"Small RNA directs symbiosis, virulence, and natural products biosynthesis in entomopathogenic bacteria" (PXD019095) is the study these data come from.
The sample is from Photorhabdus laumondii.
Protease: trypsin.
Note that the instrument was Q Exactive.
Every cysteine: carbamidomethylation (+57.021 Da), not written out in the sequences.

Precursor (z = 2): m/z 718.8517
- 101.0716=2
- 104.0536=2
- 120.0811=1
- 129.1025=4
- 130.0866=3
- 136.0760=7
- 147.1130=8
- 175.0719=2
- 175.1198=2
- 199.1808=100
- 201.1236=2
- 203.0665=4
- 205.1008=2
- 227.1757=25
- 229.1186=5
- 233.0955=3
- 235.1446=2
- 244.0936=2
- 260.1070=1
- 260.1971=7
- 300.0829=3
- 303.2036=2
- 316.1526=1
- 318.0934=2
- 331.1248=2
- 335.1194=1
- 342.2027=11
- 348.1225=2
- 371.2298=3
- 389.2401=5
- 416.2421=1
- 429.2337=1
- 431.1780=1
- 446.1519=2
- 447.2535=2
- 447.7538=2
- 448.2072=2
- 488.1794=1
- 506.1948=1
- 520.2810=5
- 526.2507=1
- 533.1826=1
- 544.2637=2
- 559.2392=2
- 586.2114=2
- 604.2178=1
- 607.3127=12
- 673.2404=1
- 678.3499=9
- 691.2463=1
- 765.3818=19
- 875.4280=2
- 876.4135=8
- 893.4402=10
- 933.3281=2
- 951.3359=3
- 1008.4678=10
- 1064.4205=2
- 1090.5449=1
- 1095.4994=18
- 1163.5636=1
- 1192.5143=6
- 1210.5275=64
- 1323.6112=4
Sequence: LIDSDQSASMELK (confident, 99%)
PTMs: none
Chemical formula: C59H101N15O24S
Theoretical neutral mass: 1435.6865 Da
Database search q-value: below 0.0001
Source protein: Sulfate adenylyltransferase subunit 2 (cysD, Q7N8L1)
Location: 284-296
Organism: Photorhabdus laumondii
Fragment assignments:
101.07 → imm Q
104.05 → imm M
129.10 → y1-H2O
130.09 → y1-NH3
147.11 → y1
175.07 → internal-DS-CO
199.18 → a2
201.12 → internal-ID-CO
203.07 → internal-DS
227.18 → b2
229.12 → internal-ID
244.09 → internal-DQ
260.20 → y2
300.08 → internal-DSD-H2O
316.15 → internal-IDS
318.09 → internal-DSD
331.12 → internal-SDQ
342.20 → b3
348.12 → internal-SME
371.23 → y3-H2O
389.24 → y3
429.23 → b4
431.18 → internal-IDSD
446.15 → internal-DSDQ
520.28 → y4
526.25 → b5-H2O
544.26 → b5
607.31 → y5
678.35 → y6
765.38 → y7
875.43 → y8-H2O
876.41 → y8-NH3
893.44 → y8
1008.47 → y9
1095.50 → y10
1192.51 → y11-H2O
1210.53 → y11
1323.61 → y12